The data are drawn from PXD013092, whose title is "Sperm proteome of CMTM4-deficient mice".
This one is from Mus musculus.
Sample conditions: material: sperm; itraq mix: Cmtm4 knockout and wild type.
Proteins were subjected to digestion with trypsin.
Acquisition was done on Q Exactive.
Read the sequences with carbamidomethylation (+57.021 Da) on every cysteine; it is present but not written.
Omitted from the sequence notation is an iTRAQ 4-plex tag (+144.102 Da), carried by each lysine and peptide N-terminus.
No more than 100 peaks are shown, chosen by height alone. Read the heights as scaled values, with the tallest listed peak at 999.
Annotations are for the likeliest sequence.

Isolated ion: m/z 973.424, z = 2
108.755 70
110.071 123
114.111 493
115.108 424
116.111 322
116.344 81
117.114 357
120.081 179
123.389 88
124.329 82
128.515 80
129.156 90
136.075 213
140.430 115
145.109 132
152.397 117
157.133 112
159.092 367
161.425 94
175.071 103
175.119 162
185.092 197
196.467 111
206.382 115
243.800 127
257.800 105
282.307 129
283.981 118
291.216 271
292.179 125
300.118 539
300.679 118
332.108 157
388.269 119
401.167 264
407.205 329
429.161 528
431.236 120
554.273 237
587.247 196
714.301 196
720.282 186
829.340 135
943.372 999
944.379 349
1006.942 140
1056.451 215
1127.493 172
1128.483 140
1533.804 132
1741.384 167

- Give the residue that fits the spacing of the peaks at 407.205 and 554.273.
  They sit 147.068 apart, and that matches phenylalanine (F) (residue mass 147.068).

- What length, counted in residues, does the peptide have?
  15 residues in total.

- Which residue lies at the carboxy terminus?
  S, that is, serine.

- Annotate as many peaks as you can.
  reporter (114.111) | reporter (115.108) | reporter (116.111) | reporter (117.114) | immonium F (120.081) | whole tag (145.109) | immonium W (159.092) | b1 (292.179) | int. PSD (300.118) | int. SDE (332.108) | b2 (407.205) | int. PSDE (429.161) | b3 (554.273) | b4 (714.301) | y6 (720.282) | b6 (943.372) | b6 13C (944.379) | b7 (1056.451) | b8 (1127.493)

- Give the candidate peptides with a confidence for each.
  {"FDFCNDIAVPSDEWS": "99%"}

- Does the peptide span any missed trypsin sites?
  No missed sites.

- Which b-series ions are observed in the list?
  b1, b2, b3, b4, b6, b7 and b8.

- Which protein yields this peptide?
  Prostate and testis expressed 7 (Pate7, E9Q4V7), residues 95 to 109.